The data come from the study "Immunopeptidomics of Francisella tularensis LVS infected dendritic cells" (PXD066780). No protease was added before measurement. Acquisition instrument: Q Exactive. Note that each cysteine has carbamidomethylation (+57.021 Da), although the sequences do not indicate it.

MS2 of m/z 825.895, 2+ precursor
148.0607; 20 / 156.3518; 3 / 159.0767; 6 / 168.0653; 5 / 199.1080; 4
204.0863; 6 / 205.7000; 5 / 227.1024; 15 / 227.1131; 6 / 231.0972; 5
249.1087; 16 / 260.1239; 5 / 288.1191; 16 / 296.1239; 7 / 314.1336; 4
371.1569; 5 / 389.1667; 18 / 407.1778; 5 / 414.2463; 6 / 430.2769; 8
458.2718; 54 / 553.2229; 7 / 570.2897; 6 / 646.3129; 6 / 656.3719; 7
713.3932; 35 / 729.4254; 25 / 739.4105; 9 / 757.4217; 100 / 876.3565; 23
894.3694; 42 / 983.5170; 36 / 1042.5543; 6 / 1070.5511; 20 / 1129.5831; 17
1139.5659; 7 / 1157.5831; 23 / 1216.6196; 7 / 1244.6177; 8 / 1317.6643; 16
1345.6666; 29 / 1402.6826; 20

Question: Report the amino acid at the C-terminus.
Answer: Glutamate (E)

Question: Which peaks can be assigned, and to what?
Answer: 148.0607 = y1 | 159.0767 = internal TG | 199.1080 = internal TP | 227.1024 = internal PE | 227.1131 = b2-NH3 | 231.0972 = y2-H2O | 249.1087 = y2 | 260.1239 = internal TGT | 288.1191 = y3-H2O | 296.1239 = internal PES-H2O | 314.1336 = internal PES | 389.1667 = y4-H2O | 407.1778 = y4 | 430.2769 = a4 | 458.2718 = b4 | 570.2897 = b11-H2O^2 | 656.3719 = b6 | 729.4254 = a7 | 739.4105 = b7-H2O | 757.4217 = b7 | 876.3565 = y9-H2O | 894.3694 = y9 | 983.5170 = b9 | 1042.5543 = a10 | 1070.5511 = b10 | 1129.5831 = a11 | 1139.5659 = b11-H2O | 1157.5831 = b11 | 1216.6196 = a12 | 1244.6177 = b12 | 1317.6643 = a13 | 1345.6666 = b13 | 1402.6826 = b14

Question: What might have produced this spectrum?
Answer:
- SRLTPTTPESSSTGTE | confident